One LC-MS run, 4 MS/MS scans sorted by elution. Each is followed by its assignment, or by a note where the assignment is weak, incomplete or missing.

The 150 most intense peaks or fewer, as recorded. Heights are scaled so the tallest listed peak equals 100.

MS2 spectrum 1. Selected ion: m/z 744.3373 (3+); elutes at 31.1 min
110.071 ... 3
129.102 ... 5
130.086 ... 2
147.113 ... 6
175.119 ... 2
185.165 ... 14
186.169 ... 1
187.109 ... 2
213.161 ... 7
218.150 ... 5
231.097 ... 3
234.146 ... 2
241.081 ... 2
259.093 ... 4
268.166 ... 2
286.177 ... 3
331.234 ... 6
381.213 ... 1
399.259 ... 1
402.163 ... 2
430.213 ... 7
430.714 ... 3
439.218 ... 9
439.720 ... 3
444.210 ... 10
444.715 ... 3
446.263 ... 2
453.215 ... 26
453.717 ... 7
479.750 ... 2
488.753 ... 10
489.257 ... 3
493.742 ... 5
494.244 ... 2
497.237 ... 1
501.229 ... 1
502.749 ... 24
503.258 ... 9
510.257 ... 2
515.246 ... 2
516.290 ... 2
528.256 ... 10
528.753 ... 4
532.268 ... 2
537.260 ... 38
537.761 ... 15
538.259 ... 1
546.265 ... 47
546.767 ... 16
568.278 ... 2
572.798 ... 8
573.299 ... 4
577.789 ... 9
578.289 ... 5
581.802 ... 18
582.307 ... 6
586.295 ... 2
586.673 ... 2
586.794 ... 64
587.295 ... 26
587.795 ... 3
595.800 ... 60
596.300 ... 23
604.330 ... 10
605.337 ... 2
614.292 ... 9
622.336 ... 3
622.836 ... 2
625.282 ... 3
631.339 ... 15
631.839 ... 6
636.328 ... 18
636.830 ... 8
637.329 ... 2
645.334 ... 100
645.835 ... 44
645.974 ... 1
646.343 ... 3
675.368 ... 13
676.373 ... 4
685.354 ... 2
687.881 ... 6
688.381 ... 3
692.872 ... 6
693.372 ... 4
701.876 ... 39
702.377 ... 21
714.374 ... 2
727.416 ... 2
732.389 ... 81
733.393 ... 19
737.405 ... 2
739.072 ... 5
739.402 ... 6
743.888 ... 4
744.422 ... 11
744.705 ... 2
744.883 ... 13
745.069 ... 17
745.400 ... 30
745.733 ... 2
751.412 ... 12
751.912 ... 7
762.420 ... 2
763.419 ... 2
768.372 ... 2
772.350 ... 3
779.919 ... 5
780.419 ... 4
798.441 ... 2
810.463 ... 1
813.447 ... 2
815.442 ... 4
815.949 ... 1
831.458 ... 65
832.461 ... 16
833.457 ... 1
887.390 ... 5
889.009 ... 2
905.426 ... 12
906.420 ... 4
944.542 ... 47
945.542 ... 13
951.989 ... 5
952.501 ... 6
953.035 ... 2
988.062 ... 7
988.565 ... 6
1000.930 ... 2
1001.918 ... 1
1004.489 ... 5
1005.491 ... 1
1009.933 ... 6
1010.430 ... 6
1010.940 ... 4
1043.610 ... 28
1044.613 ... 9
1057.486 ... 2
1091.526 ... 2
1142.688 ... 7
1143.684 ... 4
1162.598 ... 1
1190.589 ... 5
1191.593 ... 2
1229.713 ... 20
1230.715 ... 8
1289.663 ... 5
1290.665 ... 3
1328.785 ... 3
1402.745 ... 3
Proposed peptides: {"IVSSGDKDQDEGLDFN(deam)EFSK": "highly likely, 90%"}
Calculated monoisotopic mass: 2229.9914 Da
Backbone bonds with an ion: 9 of 19
Fragment assignments: 129.102 = y1-H2O | 130.086 = y1-NH3 | 147.113 = y1 | 185.165 = a2 | 186.169 = a2 isotope | 213.161 = b2 | 234.146 = y2 | 381.213 = y3 | 510.257 = y4 | 625.282 = y5 | 772.350 = y6 | 887.390 = y7 | 1000.930 = y18-H2O++ | 1009.933 = y18++ | 1010.430 = y18++ isotope | 1010.940 = y18++ 2nd isotope | 1057.486 = y9

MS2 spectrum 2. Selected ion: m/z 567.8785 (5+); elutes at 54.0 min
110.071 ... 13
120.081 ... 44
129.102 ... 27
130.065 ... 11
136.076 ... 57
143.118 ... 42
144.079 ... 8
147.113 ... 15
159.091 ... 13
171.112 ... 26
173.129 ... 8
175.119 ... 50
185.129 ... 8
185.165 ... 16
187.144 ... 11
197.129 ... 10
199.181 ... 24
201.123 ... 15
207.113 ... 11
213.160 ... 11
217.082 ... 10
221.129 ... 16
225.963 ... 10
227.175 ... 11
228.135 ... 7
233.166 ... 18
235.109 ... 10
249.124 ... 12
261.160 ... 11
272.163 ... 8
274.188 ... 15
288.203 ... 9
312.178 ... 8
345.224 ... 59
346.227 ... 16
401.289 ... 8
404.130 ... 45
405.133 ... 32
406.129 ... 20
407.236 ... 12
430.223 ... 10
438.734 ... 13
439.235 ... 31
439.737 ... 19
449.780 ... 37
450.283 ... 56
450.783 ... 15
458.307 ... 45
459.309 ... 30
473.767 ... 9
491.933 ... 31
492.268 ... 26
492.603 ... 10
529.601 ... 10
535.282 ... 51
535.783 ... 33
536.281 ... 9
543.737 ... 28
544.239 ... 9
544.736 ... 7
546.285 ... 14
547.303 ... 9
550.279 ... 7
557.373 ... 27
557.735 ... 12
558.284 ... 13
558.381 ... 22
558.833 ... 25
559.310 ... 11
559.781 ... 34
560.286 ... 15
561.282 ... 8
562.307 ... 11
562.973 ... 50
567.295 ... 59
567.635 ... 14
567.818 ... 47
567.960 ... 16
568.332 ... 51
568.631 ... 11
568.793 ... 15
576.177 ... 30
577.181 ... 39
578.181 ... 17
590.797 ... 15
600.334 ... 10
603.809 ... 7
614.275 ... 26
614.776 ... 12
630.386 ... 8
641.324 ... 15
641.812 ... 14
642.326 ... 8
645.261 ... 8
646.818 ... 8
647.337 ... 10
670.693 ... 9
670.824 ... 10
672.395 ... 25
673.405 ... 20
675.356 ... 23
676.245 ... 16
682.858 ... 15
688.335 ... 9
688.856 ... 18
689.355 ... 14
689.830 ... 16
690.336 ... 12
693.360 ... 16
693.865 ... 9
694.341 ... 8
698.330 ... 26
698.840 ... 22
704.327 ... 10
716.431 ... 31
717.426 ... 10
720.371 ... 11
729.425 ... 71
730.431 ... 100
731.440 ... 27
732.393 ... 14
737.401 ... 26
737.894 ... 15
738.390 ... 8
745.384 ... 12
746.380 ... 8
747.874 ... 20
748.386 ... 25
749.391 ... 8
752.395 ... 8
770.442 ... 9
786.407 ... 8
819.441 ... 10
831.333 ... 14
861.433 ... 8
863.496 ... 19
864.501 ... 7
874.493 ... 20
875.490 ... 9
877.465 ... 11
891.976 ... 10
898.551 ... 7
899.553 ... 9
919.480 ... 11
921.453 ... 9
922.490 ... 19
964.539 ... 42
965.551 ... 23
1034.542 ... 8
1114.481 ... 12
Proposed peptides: {"M(ox)REPDEGPWLLVNYGNQAWLHHR via the M+1 peak": "highly likely, 90%", "MREP(ox)DEGPWLLVNYGNQAWLHHR via the M+1 peak": "less likely, 10%"}
The peaks do not settle the modification site.
Calculated monoisotopic mass: 2833.3507 Da
Backbone bonds with an ion: 12 of 22
Fragment assignments, taking the likeliest candidate: 110.071 = H immonium | 136.076 = Y immonium | 159.091 = W immonium | 175.119 = y1 | 312.178 = y2 | 557.735 = b9++ | 559.781 = y9++ | 560.286 = y9++ isotope | 614.275 = b10++ | 614.776 = b10++ isotope | 641.324 = y10++ | 645.261 = b5 | 670.824 = b11++ | 689.830 = y11-NH3++ | 690.336 = y11-NH3++ isotope | 698.330 = y11++ | 747.874 = y12++ | 748.386 = y5 | 749.391 = y5 isotope | 819.441 = y6 | 831.333 = b7 | 1114.481 = b9

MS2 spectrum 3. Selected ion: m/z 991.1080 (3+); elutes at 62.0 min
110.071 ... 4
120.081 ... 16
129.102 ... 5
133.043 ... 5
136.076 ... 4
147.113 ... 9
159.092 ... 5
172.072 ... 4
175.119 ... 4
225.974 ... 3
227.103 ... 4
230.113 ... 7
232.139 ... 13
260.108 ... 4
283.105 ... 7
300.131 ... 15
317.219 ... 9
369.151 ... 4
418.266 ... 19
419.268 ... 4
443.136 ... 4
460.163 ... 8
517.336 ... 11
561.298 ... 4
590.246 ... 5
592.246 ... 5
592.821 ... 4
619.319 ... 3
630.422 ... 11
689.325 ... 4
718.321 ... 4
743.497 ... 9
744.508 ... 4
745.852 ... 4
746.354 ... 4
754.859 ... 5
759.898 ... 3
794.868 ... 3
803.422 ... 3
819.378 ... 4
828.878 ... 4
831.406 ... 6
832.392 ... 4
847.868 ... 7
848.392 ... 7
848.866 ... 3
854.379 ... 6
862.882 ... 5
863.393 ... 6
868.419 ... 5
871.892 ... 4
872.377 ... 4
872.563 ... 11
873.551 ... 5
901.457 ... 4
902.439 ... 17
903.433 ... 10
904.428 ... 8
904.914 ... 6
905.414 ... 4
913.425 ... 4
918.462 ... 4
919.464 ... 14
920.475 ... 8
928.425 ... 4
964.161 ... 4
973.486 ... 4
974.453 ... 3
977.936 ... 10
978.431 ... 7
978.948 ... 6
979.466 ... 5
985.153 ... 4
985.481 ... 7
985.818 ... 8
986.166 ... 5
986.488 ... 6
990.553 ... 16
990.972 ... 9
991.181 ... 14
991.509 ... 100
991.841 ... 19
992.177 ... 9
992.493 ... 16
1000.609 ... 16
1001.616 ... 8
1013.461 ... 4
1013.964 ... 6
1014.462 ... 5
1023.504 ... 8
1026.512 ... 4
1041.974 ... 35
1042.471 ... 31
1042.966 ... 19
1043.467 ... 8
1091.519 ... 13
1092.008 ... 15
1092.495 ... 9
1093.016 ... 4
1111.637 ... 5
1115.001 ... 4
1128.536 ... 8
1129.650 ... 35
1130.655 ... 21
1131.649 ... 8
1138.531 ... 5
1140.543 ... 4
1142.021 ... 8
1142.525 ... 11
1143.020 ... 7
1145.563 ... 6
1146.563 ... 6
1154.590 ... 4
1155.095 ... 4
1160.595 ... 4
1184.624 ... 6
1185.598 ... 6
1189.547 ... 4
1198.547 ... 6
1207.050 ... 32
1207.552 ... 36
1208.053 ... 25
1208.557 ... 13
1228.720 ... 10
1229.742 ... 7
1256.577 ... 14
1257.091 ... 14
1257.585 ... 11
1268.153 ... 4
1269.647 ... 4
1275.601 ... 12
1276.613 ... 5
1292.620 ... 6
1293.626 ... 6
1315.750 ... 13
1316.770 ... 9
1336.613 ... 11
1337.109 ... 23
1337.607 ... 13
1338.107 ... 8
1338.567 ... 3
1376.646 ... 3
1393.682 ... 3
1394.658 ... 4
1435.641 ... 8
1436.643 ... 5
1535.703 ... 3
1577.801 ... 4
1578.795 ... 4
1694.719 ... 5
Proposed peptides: not identified

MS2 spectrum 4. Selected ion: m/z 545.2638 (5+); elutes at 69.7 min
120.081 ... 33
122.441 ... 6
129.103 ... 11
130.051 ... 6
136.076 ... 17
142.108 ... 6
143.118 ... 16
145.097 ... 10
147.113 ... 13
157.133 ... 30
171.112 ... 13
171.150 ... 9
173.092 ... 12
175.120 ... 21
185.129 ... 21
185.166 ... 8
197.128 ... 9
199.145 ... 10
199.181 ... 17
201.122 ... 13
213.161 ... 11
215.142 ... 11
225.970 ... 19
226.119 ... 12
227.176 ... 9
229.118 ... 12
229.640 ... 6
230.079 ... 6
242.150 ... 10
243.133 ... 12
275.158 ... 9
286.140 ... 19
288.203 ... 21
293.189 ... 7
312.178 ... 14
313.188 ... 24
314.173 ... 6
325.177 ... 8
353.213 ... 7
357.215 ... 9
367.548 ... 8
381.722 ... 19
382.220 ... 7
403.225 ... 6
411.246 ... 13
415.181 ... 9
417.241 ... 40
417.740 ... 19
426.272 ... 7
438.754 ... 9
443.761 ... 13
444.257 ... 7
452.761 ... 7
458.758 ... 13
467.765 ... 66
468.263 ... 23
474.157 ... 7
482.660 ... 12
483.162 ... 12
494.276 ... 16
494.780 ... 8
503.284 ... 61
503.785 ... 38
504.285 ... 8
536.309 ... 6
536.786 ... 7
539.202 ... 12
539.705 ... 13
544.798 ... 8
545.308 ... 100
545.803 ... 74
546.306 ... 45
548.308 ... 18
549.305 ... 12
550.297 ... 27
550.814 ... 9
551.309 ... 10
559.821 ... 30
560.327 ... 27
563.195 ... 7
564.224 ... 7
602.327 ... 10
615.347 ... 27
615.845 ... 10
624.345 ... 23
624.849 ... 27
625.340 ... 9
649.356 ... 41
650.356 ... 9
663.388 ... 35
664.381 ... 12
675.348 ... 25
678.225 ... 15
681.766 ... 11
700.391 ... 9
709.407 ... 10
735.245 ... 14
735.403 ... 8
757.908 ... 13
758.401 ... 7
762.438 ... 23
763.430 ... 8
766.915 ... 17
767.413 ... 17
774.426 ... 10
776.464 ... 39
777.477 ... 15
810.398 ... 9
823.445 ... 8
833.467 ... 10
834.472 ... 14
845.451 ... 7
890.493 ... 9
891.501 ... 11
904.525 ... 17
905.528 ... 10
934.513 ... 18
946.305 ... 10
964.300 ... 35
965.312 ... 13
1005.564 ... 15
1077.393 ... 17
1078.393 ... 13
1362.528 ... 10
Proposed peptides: {"M(ox)HDYDGNN(deam)LLDGLELATAITHVHR": "about even, 55%", "M(ox)HDYDGN(deam)NLLDGLELATAITHVHR": "about even, 40%"}
The peaks do not settle the modification site.
Fragment assignments, taking the likeliest candidate: 136.076 = Y immonium | 143.118 = int(GL-CO) | 145.097 = int(AT-CO) | 157.133 = int(LA-CO) | 171.112 = int(GL) | 173.092 = int(AT) | 175.120 = y1 | 185.129 = int(LA) | 197.128 = int(IT-H2O) | 199.181 = int(LL-CO) | 201.122 = int(N(deam)L-CO) | 215.142 = int(IT) | 227.176 = int(LL) | 229.118 = int(N(deam)L) | 230.079 = int(NN(deam)) | 243.133 = int(LE) | 286.140 = int(LDG) | 312.178 = y2 | 314.173 = int(ELA) | 325.177 = y5++ | 357.215 = int(LATA) | 381.722 = y6++ | 382.220 = y6++ isotope | 411.246 = y3 | 415.181 = int(DGLE) | 417.241 = y7++ | 417.740 = y7++ isotope | 458.758 = y8-H2O++ | 467.765 = y8++ | 468.263 = y8++ isotope | 482.660 = b8++ | 483.162 = b8++ isotope | 494.276 = y9-H2O++ | 494.780 = y9-H2O++ isotope | 503.284 = y9++ | 503.785 = y9++ isotope | 504.285 = y9++ 2nd isotope | 539.202 = b9++ | 539.705 = b9++ isotope | 548.308 = y4 | 550.814 = y10-H2O++ | 551.309 = y10-NH3++ | 559.821 = y10++ | 560.327 = y10++ isotope | 563.195 = b4 | 615.347 = y11-H2O++ | 615.845 = y11-H2O++ isotope | 624.345 = y11++ | 624.849 = y11++ isotope | 625.340 = y17+++ | 649.356 = y5 | 650.356 = y5 isotope | 678.225 = b5 | 681.766 = b12++ | 700.391 = y13-H2O++ | 709.407 = y13++ | 735.245 = b6 | 757.908 = y14-H2O++ | 762.438 = y6 | 766.915 = y14++ | 767.413 = y14++ isotope | 823.445 = y15++ | 833.467 = y7 | 934.513 = y8 | 946.305 = b8-H2O | 964.300 = b8 | 965.312 = b8 isotope | 1005.564 = y9 | 1077.393 = b9 | 1078.393 = b9 isotope | 1362.528 = b12

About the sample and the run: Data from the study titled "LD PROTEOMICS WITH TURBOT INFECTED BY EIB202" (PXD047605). Species of origin: Scophthalmus maximus. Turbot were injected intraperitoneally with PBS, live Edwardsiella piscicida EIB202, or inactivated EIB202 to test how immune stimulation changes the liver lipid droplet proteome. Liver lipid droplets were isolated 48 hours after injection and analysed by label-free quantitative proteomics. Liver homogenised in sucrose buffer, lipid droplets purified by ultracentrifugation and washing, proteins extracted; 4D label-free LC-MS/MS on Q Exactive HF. Conditions of this sample: material: liver lipid droplets; time: 48 hours post-injection; treatment: PBS injection (control). Digest: trypsin. The mass spectrometer used was Q Exactive HF, with HCD as the fragmentation method.